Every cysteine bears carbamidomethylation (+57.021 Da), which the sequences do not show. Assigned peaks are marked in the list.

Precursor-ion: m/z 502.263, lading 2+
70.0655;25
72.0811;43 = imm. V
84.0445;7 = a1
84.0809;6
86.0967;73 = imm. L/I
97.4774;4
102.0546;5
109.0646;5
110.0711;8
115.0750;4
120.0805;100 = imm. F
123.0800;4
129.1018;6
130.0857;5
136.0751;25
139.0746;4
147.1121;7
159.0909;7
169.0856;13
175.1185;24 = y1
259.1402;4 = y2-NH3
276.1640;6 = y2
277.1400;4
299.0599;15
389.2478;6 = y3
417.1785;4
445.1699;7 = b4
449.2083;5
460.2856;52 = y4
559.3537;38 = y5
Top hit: (pyro)-QDAFVALTR, probability 0.98
Modifications: cyclisation to pyroglutamate on the N-terminus | Theoretical neutral mass: 1002.5134 Da | Matched intensity: 70% | Bond coverage: 5 of 8 | Taxon: Mus musculus | Residues the ladder does not order: Q1-F4

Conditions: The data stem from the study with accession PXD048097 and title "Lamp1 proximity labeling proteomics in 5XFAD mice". Organism(s): Mus musculus. Digestion: trypsin. How were the spectra acquired? On Q Exactive, using HCD.